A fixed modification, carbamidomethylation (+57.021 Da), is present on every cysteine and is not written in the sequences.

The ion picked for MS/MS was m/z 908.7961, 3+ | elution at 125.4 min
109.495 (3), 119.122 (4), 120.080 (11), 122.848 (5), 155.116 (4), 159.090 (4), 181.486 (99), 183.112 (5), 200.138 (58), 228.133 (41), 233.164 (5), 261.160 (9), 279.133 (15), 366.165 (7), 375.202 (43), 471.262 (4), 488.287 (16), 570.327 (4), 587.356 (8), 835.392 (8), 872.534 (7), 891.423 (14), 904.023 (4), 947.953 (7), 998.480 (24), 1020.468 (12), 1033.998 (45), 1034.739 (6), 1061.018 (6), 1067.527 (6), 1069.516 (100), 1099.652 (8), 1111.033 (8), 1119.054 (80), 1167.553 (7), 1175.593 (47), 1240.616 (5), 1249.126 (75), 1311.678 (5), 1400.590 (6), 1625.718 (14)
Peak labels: 835.392 (y6) | 1020.468 (y8) | 1625.718 (y13) | 947.953 (y15++) | 998.480 (y16++) | 1033.998 (y17++) | 1069.516 (y18++) | 1119.054 (y19++) | 1175.593 (y20++) | 1249.126 (y21++) | 228.133 (b2) | 375.202 (b3) | 488.287 (b4) | 587.356 (b5) | 1099.652 (b10) | 1240.616 (y21-NH3++) | 471.262 (b4-NH3) | 570.327 (b5-NH3) | 200.138 (a2) | 233.164 (internal-IF-CO) | 261.160 (internal-IF) | 120.080 (immonium F) | 159.090 (immonium W)
Peptide: NIFLVAATLRPETMFGQTNCWVR
Confidence: 99%
Close rivals: none close
Mods: only the fixed ones | Calculated mass: 2723.3676 Da | Error: -0.4 ppm | Matched intensity: 75% | Source protein: Leucine--tRNA ligase, cytoplasmic (LARS1, Q9P2J5) | Precursor neutral mass: 2723.366 Da

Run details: Species sampled: Homo sapiens. Cleavage enzyme: trypsin. Which instrument? Orbitrap Eclipse.